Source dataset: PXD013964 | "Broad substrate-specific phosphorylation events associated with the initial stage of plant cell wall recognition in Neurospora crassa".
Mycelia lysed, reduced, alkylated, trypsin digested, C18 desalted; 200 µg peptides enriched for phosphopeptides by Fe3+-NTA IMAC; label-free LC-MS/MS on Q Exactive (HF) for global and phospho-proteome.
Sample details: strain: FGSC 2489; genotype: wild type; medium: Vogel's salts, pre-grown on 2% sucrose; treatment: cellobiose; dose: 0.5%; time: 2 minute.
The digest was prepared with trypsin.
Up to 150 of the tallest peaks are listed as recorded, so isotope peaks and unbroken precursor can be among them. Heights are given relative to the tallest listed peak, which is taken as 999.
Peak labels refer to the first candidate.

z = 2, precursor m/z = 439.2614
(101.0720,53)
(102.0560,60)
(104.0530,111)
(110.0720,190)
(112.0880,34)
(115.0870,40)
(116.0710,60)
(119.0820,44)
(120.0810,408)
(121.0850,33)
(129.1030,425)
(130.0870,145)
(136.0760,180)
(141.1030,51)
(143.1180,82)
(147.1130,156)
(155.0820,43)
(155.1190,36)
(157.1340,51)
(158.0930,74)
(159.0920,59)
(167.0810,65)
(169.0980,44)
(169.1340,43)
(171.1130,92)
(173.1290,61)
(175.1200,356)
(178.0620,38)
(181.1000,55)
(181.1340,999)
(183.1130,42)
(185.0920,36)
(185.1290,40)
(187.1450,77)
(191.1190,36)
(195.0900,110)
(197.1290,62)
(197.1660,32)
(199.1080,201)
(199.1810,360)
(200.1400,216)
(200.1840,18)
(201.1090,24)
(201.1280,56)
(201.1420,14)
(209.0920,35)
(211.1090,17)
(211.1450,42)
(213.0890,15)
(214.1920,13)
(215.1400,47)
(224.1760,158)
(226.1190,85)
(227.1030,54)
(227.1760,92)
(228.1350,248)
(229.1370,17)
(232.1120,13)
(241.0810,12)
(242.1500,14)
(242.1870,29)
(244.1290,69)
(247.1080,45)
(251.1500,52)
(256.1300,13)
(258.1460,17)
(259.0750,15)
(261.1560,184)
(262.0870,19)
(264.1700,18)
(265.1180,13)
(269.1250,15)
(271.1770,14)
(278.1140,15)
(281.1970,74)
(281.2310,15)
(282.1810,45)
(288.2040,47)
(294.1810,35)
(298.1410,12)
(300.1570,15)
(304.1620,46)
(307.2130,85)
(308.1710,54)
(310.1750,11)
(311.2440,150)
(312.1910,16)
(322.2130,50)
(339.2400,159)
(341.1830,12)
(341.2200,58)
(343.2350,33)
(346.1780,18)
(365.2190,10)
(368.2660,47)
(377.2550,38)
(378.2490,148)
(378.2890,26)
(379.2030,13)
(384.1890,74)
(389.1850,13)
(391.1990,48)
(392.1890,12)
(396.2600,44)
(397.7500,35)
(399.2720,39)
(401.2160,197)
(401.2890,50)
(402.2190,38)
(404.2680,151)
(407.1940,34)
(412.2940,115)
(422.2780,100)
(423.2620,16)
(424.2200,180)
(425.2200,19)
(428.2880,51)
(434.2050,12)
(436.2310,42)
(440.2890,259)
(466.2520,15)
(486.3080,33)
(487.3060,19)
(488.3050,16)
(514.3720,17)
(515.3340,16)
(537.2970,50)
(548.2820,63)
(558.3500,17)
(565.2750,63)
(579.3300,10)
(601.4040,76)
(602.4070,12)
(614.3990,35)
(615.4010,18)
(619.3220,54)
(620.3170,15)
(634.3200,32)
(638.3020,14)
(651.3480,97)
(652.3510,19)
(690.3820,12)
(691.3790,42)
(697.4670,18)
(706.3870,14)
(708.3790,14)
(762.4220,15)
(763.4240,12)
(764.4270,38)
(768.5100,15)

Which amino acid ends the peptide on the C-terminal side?
K, lysine.

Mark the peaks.
y1: 147.1130
y2: 261.1560
y3: 424.2200
y5: 651.3480
y6: 764.4270
b2: 227.1760
b3: 341.2200
y1-18: 129.1030
y1-17: 130.0870
y2-17: 244.1290
y3-17: 407.1940
y5-17: 634.3200
a2: 199.1810
imm. Y: 136.0760
a2 iso1: 200.1840
y3 iso1: 425.2200
y5 iso1: 652.3510

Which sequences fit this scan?
LLNIYNK
Confidence in the match: almost certain, 99%

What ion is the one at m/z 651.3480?
That's y5 at m/z 651.3480, in other words the last 5 residues (NIYNK), charge 1+.

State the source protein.
Elongation of fatty acids protein (NCU08976, Q7S2Z3), residues 67 to 73.